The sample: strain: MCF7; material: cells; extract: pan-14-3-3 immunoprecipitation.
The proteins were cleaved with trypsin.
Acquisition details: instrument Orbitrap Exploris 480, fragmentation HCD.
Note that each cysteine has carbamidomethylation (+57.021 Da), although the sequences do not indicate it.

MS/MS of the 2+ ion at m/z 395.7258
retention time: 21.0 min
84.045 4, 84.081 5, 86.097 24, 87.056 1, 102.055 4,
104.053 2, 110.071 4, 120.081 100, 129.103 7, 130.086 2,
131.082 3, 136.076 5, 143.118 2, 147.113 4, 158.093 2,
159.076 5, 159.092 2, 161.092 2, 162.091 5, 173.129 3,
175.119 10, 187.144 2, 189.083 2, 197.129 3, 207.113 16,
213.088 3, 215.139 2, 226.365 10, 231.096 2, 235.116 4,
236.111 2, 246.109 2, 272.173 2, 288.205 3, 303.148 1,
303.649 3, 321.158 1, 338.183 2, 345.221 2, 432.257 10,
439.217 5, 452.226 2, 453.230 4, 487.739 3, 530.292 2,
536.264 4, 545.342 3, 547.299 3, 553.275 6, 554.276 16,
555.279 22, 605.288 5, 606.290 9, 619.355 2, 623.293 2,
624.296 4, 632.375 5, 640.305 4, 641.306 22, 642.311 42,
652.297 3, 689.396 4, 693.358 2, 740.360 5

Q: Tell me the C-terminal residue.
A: That is arginine (R).

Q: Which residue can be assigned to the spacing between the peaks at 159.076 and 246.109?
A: A gap of 87.033 fits serine (S), residue mass 87.032.

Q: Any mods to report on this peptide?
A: Nope.

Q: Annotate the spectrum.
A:
y_1 +R 175.119
y_4 +SLG 432.257
y_5 +I 545.342
y_6 +S 632.375
y_7 +G 689.396
b_2 +TG 159.076
b_3 +S 246.109
y_1-NH3 158.093
a_2 131.082
L/I immonium 86.097

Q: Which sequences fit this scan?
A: TGSISLGR
Chance of being right: 99%